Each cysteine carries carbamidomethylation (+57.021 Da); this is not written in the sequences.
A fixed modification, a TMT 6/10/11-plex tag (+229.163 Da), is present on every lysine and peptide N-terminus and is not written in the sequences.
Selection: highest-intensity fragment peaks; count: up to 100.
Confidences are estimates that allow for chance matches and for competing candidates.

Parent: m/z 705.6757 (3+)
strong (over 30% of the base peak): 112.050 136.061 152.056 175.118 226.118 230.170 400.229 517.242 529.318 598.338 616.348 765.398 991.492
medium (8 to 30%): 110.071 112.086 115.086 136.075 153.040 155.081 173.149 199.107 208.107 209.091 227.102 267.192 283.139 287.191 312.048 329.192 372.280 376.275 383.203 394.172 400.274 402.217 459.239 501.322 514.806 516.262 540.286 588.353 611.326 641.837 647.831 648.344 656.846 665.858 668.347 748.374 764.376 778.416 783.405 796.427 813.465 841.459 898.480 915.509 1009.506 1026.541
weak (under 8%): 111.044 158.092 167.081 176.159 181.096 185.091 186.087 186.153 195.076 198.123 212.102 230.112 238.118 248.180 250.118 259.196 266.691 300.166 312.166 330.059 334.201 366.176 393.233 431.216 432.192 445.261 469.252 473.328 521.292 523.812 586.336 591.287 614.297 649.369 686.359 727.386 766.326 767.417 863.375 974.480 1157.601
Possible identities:
#1 GLESPQGQPEPGAAS(ph)PQR | 99%
Matched intensity: 48% | Bonds covered: 11 of 17 | Taxon: Homo sapiens
Annotated peaks:
y1: 175.118
y3: 400.229
y7: 766.326
y8: 863.375
y8 2+: 432.192
b1: 287.191
b2: 400.274
b3: 529.318
b4: 616.348
b6: 841.459
b7: 898.480
b8: 1026.541
y1-NH3: 158.092
y3-NH3: 383.203
y4-H3PO4: 469.252
y5-H3PO4: 540.286
y6-H3PO4: 611.326
y7-H3PO4: 668.347
y8-H3PO4: 765.398
y10-H3PO4: 991.492
b4-H2O: 598.338
b8-NH3: 1009.506
a1: 259.196
a2: 372.280
a3: 501.322
a4: 588.353
a6: 813.465
int PGA: 226.118
int PQG: 283.139
immonium R-NH3: 112.086
cleaved tag: 230.170

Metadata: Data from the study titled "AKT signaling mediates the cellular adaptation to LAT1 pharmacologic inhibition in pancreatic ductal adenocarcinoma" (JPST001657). Taxonomy: Homo sapiens. The digest was prepared with trypsin. Spectra from Q Exactive.